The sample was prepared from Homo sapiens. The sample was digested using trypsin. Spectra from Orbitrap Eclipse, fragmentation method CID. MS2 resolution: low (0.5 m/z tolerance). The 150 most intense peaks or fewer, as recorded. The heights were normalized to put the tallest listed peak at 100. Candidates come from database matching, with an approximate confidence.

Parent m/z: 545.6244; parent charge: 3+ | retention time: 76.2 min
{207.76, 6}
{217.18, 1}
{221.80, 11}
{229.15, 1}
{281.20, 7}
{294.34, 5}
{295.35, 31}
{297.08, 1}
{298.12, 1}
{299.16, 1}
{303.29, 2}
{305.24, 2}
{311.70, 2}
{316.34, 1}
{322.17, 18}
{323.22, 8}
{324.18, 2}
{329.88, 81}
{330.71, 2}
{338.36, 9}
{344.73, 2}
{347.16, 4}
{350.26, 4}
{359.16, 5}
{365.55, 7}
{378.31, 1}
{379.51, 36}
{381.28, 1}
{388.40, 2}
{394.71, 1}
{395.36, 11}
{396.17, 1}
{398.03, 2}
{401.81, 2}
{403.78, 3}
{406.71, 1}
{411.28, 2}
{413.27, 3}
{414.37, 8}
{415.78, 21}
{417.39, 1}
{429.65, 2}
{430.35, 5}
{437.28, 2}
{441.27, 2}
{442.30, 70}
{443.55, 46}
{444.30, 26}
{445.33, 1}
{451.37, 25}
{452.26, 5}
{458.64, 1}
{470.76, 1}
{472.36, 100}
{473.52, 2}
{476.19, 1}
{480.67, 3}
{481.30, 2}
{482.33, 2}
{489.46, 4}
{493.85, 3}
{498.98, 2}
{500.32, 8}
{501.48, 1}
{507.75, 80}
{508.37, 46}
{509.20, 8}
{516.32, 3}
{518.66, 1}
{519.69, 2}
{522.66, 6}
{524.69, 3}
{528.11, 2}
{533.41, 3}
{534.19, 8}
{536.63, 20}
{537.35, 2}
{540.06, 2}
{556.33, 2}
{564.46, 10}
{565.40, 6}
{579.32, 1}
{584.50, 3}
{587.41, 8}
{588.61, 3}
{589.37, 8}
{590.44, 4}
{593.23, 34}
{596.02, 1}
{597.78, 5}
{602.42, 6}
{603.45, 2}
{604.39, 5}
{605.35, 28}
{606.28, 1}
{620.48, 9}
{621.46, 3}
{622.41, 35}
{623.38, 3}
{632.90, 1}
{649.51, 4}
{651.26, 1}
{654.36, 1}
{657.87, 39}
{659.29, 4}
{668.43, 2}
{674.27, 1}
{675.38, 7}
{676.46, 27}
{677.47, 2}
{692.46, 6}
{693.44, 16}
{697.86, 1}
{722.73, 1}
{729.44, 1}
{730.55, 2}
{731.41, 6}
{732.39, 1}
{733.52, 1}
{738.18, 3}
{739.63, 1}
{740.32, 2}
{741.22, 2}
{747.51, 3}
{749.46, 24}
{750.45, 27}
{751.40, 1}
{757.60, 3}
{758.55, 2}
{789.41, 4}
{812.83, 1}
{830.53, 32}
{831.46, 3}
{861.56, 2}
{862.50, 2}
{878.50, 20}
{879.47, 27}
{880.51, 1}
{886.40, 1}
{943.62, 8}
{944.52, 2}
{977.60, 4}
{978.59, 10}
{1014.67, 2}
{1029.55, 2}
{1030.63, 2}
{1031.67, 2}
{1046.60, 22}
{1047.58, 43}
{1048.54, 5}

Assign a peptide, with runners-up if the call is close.
[TMTpro]-HFS[Dehydrated]VEGQLEFR
ID confidence: high

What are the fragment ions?
322.17 (y2); 451.37 (y3); 564.46 (y4); 692.46 (y5); 749.46 (y6); 878.50 (y7); 977.60 (y8); 489.46 (y8(2+)); 1046.60 (y9); 442.30 (b1); 221.80 (b1(2+)); 589.37 (b2); 295.35 (b2(2+)); 329.88 (b3(2+)); 757.60 (b4); 379.51 (b4(2+)); 943.62 (b6); 472.36 (b6(2+)); 536.63 (b7(2+)); 593.23 (b8(2+)); 305.24 (y2-NH3); 414.37 (a1); 452.26 (y3+i); 590.44 (b2+i); 758.55 (b4+i); 944.52 (b6+i)